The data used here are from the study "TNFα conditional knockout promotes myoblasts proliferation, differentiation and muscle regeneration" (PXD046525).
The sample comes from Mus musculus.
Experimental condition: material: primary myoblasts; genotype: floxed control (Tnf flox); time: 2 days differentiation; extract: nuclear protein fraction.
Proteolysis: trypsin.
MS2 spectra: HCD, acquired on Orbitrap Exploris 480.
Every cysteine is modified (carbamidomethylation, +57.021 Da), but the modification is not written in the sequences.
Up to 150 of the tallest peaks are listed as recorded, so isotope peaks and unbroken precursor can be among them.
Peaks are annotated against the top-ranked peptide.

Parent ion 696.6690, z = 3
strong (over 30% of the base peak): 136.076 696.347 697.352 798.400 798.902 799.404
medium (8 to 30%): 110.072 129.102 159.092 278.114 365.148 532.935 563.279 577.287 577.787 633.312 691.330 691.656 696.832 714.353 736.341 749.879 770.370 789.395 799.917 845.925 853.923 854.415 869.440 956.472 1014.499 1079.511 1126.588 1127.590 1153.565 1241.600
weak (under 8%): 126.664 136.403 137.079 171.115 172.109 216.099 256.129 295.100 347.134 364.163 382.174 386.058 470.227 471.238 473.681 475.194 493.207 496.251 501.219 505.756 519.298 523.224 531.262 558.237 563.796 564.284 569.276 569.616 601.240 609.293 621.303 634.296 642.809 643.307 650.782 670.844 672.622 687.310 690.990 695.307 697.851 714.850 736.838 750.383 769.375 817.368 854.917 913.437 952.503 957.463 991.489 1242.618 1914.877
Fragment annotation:
ion	m/z
y4	496.251
y5 +H	633.312
y6 +H	770.370
y7 +V	869.440
y8 +S	956.472
y10 +GL	1126.588
y10(2+)	563.796
y11 +D	1241.600
y11(2+)	621.303
y12(2+) +V	670.844
y13(2+) +S	714.353
y14(2+) +A	749.879
y15(2+) +P	798.400
b3 +GGY	278.114
b4 +S	365.148
b5 +Q	493.207
b19(2+)	957.463
y8-NH3(2+)	470.227
y15-H2O(2+)	789.395
y16-NH3(2+)	853.923
b4-H2O	347.134
b5-H2O	475.194
p-NH3(3+)	690.990
GL internal	171.115
SQ internal	216.099
PAS internal	256.129
imm(H)	110.072
imm(Y)	136.076
imm(Y) M+1	137.079
y13(2+) M+1	714.850
y14(2+) M+1	750.383
y15(2+) M+1	798.902
y15(2+) M+2	799.404
y10 M+1	1127.590
First choice: GGYSQPASVDGLSVHHSFSR 99%
Precursor error: +1.5 ppm
Share of listed intensity explained: 52%
Source protein: Cell surface hyaluronidase (Cemip2, Q5FWI3)
Precursor neutral mass: 2086.985 Da